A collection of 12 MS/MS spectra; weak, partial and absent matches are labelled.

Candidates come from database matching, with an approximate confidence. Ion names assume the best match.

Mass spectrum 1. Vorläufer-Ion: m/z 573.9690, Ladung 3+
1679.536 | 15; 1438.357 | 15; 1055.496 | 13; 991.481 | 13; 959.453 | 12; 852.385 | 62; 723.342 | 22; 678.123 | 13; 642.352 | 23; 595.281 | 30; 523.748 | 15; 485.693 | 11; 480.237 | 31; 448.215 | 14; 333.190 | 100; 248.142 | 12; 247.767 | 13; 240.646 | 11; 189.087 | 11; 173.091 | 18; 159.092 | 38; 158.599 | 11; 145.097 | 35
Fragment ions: 333.190 y3 +TGR, 448.215 y4 +N(deam), 595.281 y5 +F, 723.342 y6 +Q, 852.385 y7 +E, 173.091 b2 +TA, 642.352 b7, 145.097 a2
Candidate peptides:
- TAAVDALLIEQFN(deam)TGR | 0.90
Explained intensity: 57%
Bonds covered: 7 of 15

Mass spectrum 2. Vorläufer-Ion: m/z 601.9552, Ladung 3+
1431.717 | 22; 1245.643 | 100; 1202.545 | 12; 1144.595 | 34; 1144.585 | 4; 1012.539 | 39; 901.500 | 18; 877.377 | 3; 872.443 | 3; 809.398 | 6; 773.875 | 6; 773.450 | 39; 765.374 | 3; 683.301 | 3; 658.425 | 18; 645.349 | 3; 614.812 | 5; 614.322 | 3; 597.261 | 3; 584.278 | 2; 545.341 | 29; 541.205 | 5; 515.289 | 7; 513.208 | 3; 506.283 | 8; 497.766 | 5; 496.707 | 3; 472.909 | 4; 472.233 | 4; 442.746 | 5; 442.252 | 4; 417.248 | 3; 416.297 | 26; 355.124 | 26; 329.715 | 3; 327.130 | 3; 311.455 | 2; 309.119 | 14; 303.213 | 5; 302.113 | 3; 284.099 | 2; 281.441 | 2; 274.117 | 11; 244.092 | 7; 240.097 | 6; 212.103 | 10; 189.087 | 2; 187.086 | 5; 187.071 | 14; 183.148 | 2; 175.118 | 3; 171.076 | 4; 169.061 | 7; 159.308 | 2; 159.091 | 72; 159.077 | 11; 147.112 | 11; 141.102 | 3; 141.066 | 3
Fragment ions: 147.112 y1 +K, 303.213 y2 +R, 416.297 y3 +L, 545.341 y4 +E, 658.425 y5 +L, 329.715 y5(2+), 773.450 y6 +D, 901.500 y7 +Q, 515.289 y8(2+) +Q, 1144.595 y9 +D, 1245.643 y10 +T, 1431.717 y11 +W, 773.875 y12(2+) +D, 809.398 y13(2+) +A, 187.071 b2 +EG, 442.252 y7-H2O(2+), 442.746 y7-NH3(2+), 1012.539 y8-NH3, 506.283 y8-H2O(2+), 614.322 y10-H2O(2+), 614.812 y10-NH3(2+), 169.061 b2-H2O, 240.097 b3-H2O, 355.124 b4-H2O, 541.205 b5-H2O, 159.077 a2, 244.092 DQ internal, 274.117 DW-CO internal, 302.113 DW internal, 159.091 W immonium
Candidate peptides:
- EGADWTDQQDLELRK | 0.99
Explained intensity: 83%
Bonds covered: 13 of 14

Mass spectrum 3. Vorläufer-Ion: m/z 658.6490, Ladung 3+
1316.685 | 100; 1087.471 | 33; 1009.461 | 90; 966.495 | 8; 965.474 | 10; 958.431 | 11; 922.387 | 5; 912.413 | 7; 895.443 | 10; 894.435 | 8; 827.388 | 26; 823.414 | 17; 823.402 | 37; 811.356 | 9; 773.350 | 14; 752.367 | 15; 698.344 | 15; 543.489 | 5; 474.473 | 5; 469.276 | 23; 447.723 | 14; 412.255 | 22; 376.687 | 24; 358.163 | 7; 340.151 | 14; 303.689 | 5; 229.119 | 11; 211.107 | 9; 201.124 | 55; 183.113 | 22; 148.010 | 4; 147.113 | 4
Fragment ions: 147.113 y1 +K, 811.356 y7, 912.413 y8 +T, 1009.461 y9 +P, 752.367 b8, 376.687 b8(2+), 823.402 b9 +A, 894.435 b10 +A, 447.723 b10(2+), 965.474 b11 +A, 340.151 y6-NH3(2+)
Candidate peptides:
- RAPN(deam)GSPAAAAPTDAYNNSK | 0.80

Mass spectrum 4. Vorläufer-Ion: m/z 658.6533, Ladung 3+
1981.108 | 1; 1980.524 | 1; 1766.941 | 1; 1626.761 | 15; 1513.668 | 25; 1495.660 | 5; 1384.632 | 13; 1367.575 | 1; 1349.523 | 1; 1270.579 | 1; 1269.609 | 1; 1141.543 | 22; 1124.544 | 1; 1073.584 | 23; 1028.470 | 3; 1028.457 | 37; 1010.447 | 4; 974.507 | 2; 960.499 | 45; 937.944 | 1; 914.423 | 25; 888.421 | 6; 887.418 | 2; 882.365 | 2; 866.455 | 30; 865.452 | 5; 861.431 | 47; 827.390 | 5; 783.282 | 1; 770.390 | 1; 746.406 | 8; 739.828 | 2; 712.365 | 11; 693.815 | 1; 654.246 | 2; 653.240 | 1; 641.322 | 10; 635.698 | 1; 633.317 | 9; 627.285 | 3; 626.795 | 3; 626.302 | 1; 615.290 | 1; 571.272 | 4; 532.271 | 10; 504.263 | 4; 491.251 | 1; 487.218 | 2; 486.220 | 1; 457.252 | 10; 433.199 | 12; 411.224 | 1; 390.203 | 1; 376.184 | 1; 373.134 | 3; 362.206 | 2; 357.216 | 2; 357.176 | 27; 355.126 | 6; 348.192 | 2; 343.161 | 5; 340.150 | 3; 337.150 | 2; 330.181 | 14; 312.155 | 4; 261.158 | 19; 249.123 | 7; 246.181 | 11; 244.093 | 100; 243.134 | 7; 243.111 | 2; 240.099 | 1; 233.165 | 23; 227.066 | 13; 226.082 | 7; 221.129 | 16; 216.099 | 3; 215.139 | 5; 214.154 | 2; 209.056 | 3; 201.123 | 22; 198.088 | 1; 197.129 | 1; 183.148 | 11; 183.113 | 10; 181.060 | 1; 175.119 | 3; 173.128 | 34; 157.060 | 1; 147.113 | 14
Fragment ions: 147.113 y1 +K, 246.181 y2 +V, 504.263 y4 +EE, 641.322 y5 +H, 712.365 y6 +A, 827.390 y7 +D, 914.423 y8 +S, 1028.470 y9 +N, 1141.543 y10 +L, 571.272 y10(2+), 1269.609 y11 +Q, 1384.632 y12 +N(deam), 1513.668 y13 +E, 1626.761 y14 +L, 887.418 y15(2+) +F, 937.944 y16(2+) +T, 201.123 b2 +VT, 348.192 b3 +F, 357.216 y3-H2O, 1010.447 y9-H2O, 626.302 y11-H2O(2+), 626.795 y11-NH3(2+), 1495.660 y13-H2O, 183.113 b2-H2O, 330.181 b3-H2O, 173.128 a2, 355.126 EN(deam)Q-H2O internal, 357.176 N(deam)QL internal, 362.206 TFL internal, 373.134 EN(deam)Q internal, 390.203 FLE internal, 486.220 LEN(deam)Q internal, 491.251 TFLE internal
Candidate peptides:
- VTFLEN(deam)QLNSDAHEEVK | 0.85
- VTFLENQ(deam)LNSDAHEEVK | 0.10
Too few site-determining ions to place the modification firmly.
Explained intensity: 37%
Bonds covered: 15 of 16

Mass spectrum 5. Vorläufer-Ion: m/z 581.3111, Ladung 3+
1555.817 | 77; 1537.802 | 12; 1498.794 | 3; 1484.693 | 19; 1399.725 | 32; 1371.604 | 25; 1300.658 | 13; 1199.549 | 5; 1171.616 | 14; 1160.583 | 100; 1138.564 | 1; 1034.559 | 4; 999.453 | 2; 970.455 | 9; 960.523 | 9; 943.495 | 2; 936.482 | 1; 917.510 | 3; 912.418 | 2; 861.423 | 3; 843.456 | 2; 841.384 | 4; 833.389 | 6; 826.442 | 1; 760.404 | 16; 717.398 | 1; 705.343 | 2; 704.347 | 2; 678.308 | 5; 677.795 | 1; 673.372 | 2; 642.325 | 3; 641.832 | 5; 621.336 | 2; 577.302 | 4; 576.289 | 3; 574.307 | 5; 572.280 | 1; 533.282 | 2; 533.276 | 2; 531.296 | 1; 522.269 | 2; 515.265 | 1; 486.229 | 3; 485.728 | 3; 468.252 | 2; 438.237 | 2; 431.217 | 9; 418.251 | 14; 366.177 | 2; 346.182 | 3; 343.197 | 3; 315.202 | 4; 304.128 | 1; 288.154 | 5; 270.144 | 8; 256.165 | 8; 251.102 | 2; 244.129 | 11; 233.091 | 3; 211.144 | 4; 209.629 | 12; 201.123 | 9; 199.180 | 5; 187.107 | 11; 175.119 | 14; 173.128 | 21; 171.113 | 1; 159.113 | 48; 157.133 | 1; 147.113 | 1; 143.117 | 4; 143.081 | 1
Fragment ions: 175.119 y1 +R, 418.251 y3 +SR, 209.629 y3(2+), 533.282 y4 +N(deam), 468.252 y8(2+), 1034.559 y9 +V, 1171.616 y10 +H, 1300.658 y11 +E, 1399.725 y12 +V, 1498.794 y13 +V, 1555.817 y14 +G, 187.107 b2 +SV, 244.129 b3 +G, 343.197 b4 +V, 515.265 y4-H2O, 577.302 y10-H2O(2+), 641.832 y11-H2O(2+), 642.325 y11-NH3(2+), 1537.802 y14-H2O, 159.113 a2, 315.202 a4, 173.128 VT-CO internal, 201.123 VT internal, 256.165 VGV internal, 270.144 VTS-H2O internal, 288.154 VTS internal, 366.177 VEH internal
Candidate peptides:
- SVGVVEHVTSLTN(deam)SRR | 0.99
Explained intensity: 55%
Bonds covered: 10 of 15

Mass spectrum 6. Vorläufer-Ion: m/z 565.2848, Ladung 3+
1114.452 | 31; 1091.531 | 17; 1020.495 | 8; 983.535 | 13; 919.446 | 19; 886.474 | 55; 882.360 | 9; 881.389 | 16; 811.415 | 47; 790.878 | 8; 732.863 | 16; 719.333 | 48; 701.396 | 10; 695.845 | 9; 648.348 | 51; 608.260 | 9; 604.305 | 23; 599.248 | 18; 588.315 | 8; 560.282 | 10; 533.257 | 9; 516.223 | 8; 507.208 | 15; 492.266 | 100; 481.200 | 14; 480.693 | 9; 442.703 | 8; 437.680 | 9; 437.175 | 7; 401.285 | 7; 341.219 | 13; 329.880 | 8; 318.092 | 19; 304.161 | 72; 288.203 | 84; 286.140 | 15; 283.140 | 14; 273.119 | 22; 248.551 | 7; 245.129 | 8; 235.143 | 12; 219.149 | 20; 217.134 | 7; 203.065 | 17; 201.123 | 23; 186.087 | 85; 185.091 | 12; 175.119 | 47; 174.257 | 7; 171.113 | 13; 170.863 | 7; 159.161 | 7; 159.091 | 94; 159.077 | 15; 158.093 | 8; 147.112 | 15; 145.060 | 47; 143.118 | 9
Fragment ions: 147.112 y1 +K, 604.305 y5, 719.333 y6 +N(deam), 919.446 y8 +TV, 1020.495 y9 +T, 1091.531 y10 +A, 790.878 y15(2+), 171.113 b2 +IG, 286.140 b3 +D, 695.845 y13-H2O(2+), 143.118 a2
Candidate peptides:
- IGDFGLATTVN(deam)GDERK | 0.90
Explained intensity: 14%
Bonds covered: 9 of 15

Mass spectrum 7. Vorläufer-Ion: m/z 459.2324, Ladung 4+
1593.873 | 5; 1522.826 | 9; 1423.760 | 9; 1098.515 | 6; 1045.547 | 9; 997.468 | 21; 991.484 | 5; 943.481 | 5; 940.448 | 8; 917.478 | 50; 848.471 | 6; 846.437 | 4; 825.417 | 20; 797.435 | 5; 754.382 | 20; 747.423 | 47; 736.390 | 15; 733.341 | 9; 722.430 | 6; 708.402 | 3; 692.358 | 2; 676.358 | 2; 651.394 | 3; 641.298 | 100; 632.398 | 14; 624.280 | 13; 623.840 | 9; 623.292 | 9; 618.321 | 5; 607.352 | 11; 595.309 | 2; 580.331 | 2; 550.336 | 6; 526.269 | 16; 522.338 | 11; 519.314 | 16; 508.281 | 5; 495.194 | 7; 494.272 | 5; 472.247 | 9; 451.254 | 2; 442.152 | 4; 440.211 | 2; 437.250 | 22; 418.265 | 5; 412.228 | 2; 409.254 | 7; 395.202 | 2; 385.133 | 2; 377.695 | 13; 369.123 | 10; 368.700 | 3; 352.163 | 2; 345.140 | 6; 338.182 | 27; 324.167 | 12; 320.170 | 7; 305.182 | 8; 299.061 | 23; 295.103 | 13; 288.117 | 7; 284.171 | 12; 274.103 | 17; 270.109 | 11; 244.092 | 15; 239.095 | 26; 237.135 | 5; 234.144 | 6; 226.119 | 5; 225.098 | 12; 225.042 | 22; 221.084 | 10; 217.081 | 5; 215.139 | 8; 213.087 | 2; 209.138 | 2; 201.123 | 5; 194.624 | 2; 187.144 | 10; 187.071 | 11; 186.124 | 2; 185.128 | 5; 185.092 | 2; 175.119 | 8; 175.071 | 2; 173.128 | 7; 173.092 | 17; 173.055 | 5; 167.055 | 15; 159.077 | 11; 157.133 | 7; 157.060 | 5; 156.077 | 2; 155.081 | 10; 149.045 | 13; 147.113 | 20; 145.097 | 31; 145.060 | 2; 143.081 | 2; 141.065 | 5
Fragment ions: 147.113 y1 +K, 284.171 y2 +H, 412.228 y3 +Q, 526.269 y4 +N, 641.298 y5 +N(deam), 754.382 y6 +L, 377.695 y6(2+), 825.417 y7 +A, 940.448 y8 +D, 997.468 y9 +G, 1098.515 y10 +T, 201.123 b2 +LS, 338.182 b3 +H, 437.250 b4 +V, 550.336 b5 +L, 607.352 b6 +G, 736.390 b7 +E, 368.700 b7(2+), 395.202 y3-NH3, 624.280 y5-NH3, 320.170 b3-H2O, 991.484 b10-H2O, 173.128 a2, 409.254 a4, 522.338 a5, 708.402 a7, 244.092 GDA internal, 270.109 GET-H2O internal, 274.103 TGD internal, 288.117 GET internal, 324.167 SHV internal, 345.140 GETG internal, 495.194 N(deam)NQH internal
Candidate peptides:
- LSHVLGETGDALN(deam)NQHK | 0.95
Explained intensity: 44%
Bonds covered: 15 of 16

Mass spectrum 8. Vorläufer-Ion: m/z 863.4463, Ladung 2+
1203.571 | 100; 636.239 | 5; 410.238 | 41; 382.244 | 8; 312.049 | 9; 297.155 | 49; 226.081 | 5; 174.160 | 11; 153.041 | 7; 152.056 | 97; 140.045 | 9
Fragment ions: 1203.571 y11, 297.155 b3 +PAQ, 410.238 b4 +I, 382.244 a4
Candidate peptides:
- PAQIIPDQGGEIQTMK | 0.60

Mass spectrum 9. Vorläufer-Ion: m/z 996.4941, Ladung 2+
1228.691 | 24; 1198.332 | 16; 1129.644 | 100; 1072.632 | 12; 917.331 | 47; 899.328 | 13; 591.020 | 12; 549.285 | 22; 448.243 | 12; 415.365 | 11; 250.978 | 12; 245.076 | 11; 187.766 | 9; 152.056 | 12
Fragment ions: 448.243 y4, 549.285 y5 +T, 1072.632 y10, 1129.644 y11 +G, 1228.691 y12 +V, 245.076 b2 +ED
Candidate peptides:
- EDEEFNVGPLSILTN(deam)SVK | 0.85
Explained intensity: 58%
Bonds covered: 6 of 17

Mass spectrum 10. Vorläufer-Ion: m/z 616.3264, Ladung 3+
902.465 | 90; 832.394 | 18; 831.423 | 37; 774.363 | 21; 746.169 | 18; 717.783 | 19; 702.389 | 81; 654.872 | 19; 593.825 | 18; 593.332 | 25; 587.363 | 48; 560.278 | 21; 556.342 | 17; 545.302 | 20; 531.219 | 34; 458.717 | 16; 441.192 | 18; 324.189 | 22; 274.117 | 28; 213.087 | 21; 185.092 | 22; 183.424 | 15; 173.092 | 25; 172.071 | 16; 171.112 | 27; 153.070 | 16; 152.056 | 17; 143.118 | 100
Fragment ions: 587.363 y5, 702.389 y6 +N(deam), 831.423 y7 +E, 902.465 y8 +A, 593.332 y11(2+) +GLL, 213.087 b2-H2O, 531.219 b5-H2O, 143.118 LG-CO internal, 171.112 LG internal, 172.071 GN internal
Candidate peptides:
- ETGNFLGLLAEN(deam)GRLNK | 0.90
Explained intensity: 58%
Bonds covered: 5 of 16

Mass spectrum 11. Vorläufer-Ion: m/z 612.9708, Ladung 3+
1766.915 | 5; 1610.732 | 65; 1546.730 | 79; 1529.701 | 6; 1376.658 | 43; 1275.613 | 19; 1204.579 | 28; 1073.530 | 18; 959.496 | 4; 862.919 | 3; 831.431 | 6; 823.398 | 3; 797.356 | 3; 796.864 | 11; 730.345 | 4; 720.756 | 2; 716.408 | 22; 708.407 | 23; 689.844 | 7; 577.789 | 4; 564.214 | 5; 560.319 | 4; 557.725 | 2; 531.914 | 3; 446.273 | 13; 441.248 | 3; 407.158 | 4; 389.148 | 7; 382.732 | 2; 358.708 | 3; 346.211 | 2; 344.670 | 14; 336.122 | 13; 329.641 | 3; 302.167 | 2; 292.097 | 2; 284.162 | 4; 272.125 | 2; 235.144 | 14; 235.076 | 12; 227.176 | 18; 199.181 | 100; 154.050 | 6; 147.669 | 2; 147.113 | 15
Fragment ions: 147.113 y1 +K, 560.319 y4 +RQE, 716.408 y6 +GV, 358.708 y6(2+), 831.431 y7 +D, 959.496 y8 +Q, 1073.530 y9 +N, 1204.579 y10 +M, 1275.613 y11 +A, 1376.658 y12 +T, 1610.732 y14 +SM(ox), 227.176 b2 +II, 1546.730 y14-CH4SO, 796.864 y14-H2O(2+), 797.356 y14-NH3(2+), 199.181 a2, 235.076 SM(ox) internal, 272.125 DGV internal, 336.122 SM(ox)T internal, 407.158 SM(ox)TA internal
Candidate peptides:
- IISM(ox)TAMNQDGVRQEK | 0.99
Explained intensity: 77%
Bonds covered: 10 of 15

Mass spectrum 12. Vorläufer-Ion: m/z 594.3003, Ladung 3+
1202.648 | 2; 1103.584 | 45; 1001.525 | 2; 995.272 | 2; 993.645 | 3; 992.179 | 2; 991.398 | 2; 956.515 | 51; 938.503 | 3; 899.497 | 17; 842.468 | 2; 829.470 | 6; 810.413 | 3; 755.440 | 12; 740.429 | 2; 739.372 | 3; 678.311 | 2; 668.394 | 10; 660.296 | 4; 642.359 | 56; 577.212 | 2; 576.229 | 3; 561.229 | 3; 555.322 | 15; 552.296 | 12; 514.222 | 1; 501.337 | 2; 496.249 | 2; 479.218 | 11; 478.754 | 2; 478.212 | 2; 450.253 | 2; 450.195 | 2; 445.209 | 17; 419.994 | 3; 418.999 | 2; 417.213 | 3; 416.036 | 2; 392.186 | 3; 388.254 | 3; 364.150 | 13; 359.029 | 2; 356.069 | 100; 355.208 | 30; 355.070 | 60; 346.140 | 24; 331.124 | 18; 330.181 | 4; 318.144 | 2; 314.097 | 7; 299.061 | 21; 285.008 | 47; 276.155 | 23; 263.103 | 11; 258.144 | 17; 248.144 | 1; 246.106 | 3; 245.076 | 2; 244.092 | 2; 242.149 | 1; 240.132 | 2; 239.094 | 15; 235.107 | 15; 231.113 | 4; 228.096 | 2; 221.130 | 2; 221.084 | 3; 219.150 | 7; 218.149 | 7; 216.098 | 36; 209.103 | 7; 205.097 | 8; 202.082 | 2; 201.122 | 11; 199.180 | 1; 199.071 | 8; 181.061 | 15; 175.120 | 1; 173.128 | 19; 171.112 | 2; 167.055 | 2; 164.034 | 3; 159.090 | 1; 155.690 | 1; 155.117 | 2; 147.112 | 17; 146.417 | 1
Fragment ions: 147.112 y1 +K, 218.149 y2 +A, 355.208 y3 +H, 555.322 y5 +SI, 642.359 y6 +S, 755.440 y7 +L, 842.468 y8 +S, 899.497 y9 +G, 450.253 y9(2+), 956.515 y10 +G, 1103.584 y11 +F, 552.296 y11(2+), 1202.648 y12 +V, 216.098 b2 +SQ, 331.124 b3 +D, 678.311 b6 +FTV, 201.122 y2-NH3, 938.503 y10-H2O, 199.071 b2-NH3, 314.097 b3-NH3, 561.229 b5-H2O, 660.296 b6-H2O, 202.082 GGS internal, 205.097 FG internal, 209.103 HA internal, 235.107 DF-CO internal, 240.132 GSL-H2O internal, 244.092 QD internal, 258.144 GSL internal, 263.103 DF internal, 346.140 DFT-H2O internal, 364.150 DFT internal
Candidate peptides:
- SQDFTVFGGSLSSIHAK | 0.99
Explained intensity: 51%
Bonds covered: 13 of 16

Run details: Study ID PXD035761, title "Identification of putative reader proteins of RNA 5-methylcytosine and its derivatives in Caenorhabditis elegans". The sample material stems from Caenorhabditis elegans. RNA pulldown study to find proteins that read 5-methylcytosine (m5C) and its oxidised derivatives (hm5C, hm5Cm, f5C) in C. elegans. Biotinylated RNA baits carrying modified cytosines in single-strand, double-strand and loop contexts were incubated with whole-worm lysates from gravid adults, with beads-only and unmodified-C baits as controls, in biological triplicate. Protein digestion was performed with trypsin. Acquired on Q Exactive. Fragment peaks have been charge-reduced to 1+ wherever their charge could be determined.